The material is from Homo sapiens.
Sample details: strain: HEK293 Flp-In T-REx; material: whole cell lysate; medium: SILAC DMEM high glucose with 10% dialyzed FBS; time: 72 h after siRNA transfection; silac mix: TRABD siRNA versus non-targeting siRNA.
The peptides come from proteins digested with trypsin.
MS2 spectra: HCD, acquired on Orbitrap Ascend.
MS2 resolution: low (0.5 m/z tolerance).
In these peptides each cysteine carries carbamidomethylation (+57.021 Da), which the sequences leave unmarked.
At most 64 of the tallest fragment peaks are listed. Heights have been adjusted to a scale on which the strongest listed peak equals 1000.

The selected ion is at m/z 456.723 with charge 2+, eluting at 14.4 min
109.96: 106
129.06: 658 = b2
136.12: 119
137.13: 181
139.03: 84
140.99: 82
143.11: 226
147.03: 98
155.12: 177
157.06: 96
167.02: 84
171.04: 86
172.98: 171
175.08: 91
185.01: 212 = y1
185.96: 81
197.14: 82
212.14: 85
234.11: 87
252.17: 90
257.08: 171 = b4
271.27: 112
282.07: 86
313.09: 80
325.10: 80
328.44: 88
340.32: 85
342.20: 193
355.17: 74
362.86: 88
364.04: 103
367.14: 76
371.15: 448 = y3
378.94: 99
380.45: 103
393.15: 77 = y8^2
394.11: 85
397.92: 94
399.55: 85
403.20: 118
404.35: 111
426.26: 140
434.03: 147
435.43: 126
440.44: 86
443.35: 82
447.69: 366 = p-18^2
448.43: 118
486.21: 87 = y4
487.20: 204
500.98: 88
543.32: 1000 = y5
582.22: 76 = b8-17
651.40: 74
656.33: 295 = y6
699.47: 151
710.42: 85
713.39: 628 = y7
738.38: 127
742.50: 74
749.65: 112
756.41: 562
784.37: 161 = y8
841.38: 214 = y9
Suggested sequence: AGAGLGDGER[+10.0083]
How sure: 0.99
Molecular formula: C29[13C]6H59N9[15N]4O15; Monoisotopic mass: 911.4336 Da; Share of listed intensity explained: 42%; Backbone bonds with an ion: 8 of 9; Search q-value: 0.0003; Source protein: Serrate RNA effector molecule homolog (SRRT, Q9BXP5); Position in protein: 291-300; Taxon: Homo sapiens; Neutral mass: 911.431 Da; Residues the ladder does not order: G8-E9